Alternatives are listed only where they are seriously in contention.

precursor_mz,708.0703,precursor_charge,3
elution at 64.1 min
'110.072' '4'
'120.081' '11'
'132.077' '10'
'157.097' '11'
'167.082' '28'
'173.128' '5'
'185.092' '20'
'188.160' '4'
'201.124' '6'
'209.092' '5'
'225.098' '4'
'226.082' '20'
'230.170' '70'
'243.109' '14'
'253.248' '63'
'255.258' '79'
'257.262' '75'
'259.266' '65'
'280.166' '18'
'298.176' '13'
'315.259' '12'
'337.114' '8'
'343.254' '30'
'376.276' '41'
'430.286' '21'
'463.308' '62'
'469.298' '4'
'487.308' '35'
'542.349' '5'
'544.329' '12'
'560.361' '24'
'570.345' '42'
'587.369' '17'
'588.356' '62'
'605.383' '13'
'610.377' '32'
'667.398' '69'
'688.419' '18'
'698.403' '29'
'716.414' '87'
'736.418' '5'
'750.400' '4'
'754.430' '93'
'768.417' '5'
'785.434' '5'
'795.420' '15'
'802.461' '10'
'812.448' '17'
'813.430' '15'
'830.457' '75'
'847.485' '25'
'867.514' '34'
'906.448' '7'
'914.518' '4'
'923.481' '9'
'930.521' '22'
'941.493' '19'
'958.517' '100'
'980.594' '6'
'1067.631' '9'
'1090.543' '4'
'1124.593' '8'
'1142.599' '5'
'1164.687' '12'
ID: [TMT6plex]-LSGTQNQPSLLSGFSK[TMT6plex] 0.99
Theoretical neutral mass: 2121.1836 Da
Precursor mass error: +2.6 ppm
Share of listed intensity explained: 72%
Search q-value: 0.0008
Fragment assignments:
'110.072' '4' = none
'120.081' '11' = Imm-F
'132.077' '10' = none
'157.097' '11' = int PS-28
'167.082' '28' = int PS-18
'173.128' '5' = int SL-28
'185.092' '20' = int PS
'188.160' '4' = none
'201.124' '6' = int SL
'209.092' '5' = none
'225.098' '4' = none
'226.082' '20' = none
'230.170' '70' = whole tag
'243.109' '14' = int QN
'253.248' '63' = none
'255.258' '79' = none
'257.262' '75' = none
'259.266' '65' = none
'280.166' '18' = int PSL-18
'298.176' '13' = int PSL
'315.259' '12' = a1
'337.114' '8' = none
'343.254' '30' = b1
'376.276' '41' = y1
'430.286' '21' = b2
'463.308' '62' = y2
'469.298' '4' = b3-18
'487.308' '35' = b3
'542.349' '5' = none
'544.329' '12' = none
'560.361' '24' = a4
'570.345' '42' = b4-18
'587.369' '17' = none
'588.356' '62' = b4
'605.383' '13' = none
'610.377' '32' = y3
'667.398' '69' = y4
'688.419' '18' = a5
'698.403' '29' = b5-18
'716.414' '87' = b5
'736.418' '5' = y5-18
'750.400' '4' = none
'754.430' '93' = y5
'768.417' '5' = none
'785.434' '5' = none
'795.420' '15' = none
'802.461' '10' = a6
'812.448' '17' = b6-18
'813.430' '15' = b6-17
'830.457' '75' = b6
'847.485' '25' = none
'867.514' '34' = y6
'906.448' '7' = none
'914.518' '4' = none
'923.481' '9' = none
'930.521' '22' = a7
'941.493' '19' = b7-17
'958.517' '100' = b7
'980.594' '6' = y7
'1067.631' '9' = y8
'1090.543' '4' = none
'1124.593' '8' = b9-18
'1142.599' '5' = b9
'1164.687' '12' = y9

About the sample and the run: The sample under study is from Lathyrus oleraceus subsp. oleraceus. The sample: material: seed protein isolate. The digesting enzyme was trypsin. Acquisition was done on Q Exactive.